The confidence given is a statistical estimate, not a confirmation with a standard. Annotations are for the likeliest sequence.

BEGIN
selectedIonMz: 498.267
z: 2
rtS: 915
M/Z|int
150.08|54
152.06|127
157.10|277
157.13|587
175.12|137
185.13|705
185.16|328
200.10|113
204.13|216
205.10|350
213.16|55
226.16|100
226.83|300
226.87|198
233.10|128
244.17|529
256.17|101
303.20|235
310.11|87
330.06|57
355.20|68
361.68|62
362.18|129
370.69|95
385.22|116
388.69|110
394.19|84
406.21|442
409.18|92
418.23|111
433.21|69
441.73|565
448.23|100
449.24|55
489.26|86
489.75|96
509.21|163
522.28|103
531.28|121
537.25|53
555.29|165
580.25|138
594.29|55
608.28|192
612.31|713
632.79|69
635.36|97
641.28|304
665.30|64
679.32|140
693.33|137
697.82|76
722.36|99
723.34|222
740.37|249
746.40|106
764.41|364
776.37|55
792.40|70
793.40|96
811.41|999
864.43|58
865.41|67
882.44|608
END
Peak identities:
811.41 → y8
612.31 → y6
185.13 → b2
882.44 → y9
157.13 → a2
441.73 → y9++
406.21 → y8++
764.41 → a8
157.10 → VG internal
740.37 → y7
303.20 → y3
723.34 → y7-NH3
204.13 → y2
555.29 → y5
693.33 → b7
200.10 → AQ internal
418.23 → y4
256.17 → b3
722.36 → y7-H2O
489.75 → precursor-NH3++
793.40 → y8-H2O
370.69 → y7++
409.18 → GHDV internal
310.11 → GHD internal
489.26 → precursor-H2O++
394.19 → AQGH internal
792.40 → b8
433.21 → y9-NH3++
865.41 → y9-NH3
361.68 → y7-H2O++
864.43 → y9-H2O
Best match: IAAQGHDVGK
Assignment confidence: 99%
Other possibilities: none in contention
Modifications: none | Monoisotopic mass: 994.5196 Da | Intensity explained: 63% | Bonds covered: 8 of 9 | Precursor neutral mass: 994.519 Da | Residues the ladder does not order: G9-K10

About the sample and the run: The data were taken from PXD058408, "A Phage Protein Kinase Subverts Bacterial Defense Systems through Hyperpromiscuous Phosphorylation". The analysed material came from Escherichia coli. Cells were lysed in guanidinium buffer, proteins precipitated on filter plates and digested with trypsin, and phosphopeptides enriched with Fe-NTA beads. Experimental condition: material: cells. The proteins underwent trypsin digestion. Fragmentation type: HCD.